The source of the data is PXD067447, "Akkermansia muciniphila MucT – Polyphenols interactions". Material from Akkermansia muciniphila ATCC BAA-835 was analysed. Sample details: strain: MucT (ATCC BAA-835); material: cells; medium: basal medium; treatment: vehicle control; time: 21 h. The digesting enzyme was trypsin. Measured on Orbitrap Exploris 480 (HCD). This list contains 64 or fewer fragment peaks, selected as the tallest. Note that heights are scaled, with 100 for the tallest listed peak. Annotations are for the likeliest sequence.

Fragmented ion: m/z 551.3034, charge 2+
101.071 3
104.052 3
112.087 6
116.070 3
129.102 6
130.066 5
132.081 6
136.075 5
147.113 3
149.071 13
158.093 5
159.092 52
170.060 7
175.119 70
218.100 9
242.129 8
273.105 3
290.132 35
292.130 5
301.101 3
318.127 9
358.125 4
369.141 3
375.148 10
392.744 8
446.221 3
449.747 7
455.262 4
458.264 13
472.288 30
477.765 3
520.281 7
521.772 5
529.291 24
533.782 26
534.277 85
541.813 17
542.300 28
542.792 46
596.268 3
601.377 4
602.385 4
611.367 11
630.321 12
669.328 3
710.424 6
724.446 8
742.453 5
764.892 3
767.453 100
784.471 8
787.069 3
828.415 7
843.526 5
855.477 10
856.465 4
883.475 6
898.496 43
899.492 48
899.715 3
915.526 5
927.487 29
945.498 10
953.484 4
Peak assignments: y1 +R (175.12), y4 +PTV (472.29), y7 +GVR (784.47), y7(2+) (392.74), y8 +M (915.53), y8(2+) (458.26), b2 +WM (318.13), b3 +G (375.15), b5 +VR (630.32), b7 +PT (828.42), b8 +V (927.49), y1-NH3 (158.09), y4-NH3 (455.26), y5-NH3 (611.37), y6-NH3 (710.42), y7-NH3 (767.45), y8-NH3 (898.50), y8-NH3(2+) (449.75), a2 (290.13), a8 (899.49), prec-H2O(2+) (542.30), prec-NH3(2+) (542.79), imm M (104.05), imm R-NH3 (112.09), imm W (159.09)
Possible identities:
- WMGVRPTVR - high
PTMs: none
Calculated mass: 1100.5913 Da
Mass error: +0.8 ppm
Matched intensity: 64%
Bonds covered: 6 of 8
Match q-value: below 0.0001
Organism: Akkermansia muciniphila
Order taken from the database: V4-R5, P6-T7